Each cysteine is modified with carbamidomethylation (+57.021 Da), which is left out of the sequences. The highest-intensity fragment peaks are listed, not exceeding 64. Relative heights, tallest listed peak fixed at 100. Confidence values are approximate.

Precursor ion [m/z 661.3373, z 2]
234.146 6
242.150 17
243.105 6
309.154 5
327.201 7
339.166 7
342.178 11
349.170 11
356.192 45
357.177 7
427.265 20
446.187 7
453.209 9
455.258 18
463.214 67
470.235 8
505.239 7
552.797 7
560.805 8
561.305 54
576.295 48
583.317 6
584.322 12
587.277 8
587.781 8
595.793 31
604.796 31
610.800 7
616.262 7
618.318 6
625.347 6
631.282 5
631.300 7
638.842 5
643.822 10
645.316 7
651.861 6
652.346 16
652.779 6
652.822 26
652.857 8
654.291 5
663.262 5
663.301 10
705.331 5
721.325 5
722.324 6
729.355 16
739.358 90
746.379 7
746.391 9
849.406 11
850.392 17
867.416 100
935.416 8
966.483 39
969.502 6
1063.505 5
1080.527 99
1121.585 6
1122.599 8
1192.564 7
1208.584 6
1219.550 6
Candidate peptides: {"IQNVQYINDSK": "99%"}
Modified residues: none
Chemical formula: C57H92N16O20
Calculated mass: 1320.6674 Da
Matched intensity: 71%
Protein: UDP-N-acetylmuramoylalanine--D-glutamate ligase (murD, A0A444W1F9)
Protein positions: 315-325
Stretches of unproven order: S10-K11
Peak annotations: y2 234.15, y3 349.17, y4 463.21, y5 576.30, y6 739.36, y7 867.42, y8 966.48, y9 1080.53, y10 1208.58, y10^2 604.80, b2 242.15, b3 356.19, b4 455.26, b5 583.32, b6 746.38, y4-NH3 446.19, y7-H2O 849.41, y7-NH3 850.39, y9-NH3 1063.51, y10-H2O^2 595.79, b3-NH3 339.17, b6-NH3 729.36, a4 427.27, p-NH3^2 652.82, internal QN 243.11, internal QNV 342.18, internal QNVQ 470.24, internal NVQY 505.24

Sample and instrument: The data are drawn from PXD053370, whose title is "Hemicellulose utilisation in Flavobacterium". The material is from Flavobacterium sp. F52. Sample conditions: material: whole cells; medium: minimal A medium with glucose. The proteins were cleaved with trypsin. The instrument used was Orbitrap Fusion.